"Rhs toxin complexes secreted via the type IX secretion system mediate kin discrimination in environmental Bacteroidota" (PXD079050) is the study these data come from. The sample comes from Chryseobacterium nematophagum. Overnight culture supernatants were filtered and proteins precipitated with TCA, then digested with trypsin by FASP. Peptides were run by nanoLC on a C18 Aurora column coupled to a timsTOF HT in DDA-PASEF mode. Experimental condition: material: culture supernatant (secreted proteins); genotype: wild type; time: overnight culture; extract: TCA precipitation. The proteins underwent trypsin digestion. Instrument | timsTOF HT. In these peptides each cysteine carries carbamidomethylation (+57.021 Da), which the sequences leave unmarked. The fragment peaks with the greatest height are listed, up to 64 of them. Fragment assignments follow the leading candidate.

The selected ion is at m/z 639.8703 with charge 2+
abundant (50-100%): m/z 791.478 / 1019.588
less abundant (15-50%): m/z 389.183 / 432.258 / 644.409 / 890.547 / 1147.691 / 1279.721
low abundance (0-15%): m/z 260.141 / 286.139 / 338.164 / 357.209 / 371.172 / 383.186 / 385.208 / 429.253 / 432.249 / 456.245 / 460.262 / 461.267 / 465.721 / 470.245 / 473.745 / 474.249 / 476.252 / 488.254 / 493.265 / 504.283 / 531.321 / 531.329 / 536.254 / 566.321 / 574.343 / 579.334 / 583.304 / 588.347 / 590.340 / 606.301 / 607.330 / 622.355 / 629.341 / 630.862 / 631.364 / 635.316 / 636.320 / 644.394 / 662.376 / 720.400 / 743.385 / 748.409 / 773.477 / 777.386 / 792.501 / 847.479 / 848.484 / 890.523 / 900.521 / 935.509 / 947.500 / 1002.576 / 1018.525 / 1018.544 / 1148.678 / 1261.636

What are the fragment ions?
- 432.258: y4
- 531.329: y5
- 644.409: y6
- 791.478: y7
- 890.547: y8
- 1019.588: y9
- 1147.691: y10
- 574.343: y10++
- 260.141: b2
- 389.183: b3
- 488.254: b4
- 635.316: b5
- 748.409: b6
- 847.479: b7
- 773.477: y7-H2O
- 1002.576: y9-NH3
- 371.172: b3-H2O
- 470.245: b4-H2O
- 460.262: a4
- 607.330: a5
- 630.862: precursor-H2O++
- 631.364: precursor-NH3++
- 504.283: int KEVF

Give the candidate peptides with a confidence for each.
MKEVFIVSAVR
ID confidence: 99%
Not ruled out: none

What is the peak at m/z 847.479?
m/z: 847.479 | Ion: b7 | Description: the first 7 residues (MKEVFIV), charge 1+

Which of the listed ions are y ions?
y4, y5, y6, y7, y8, y9 and y10.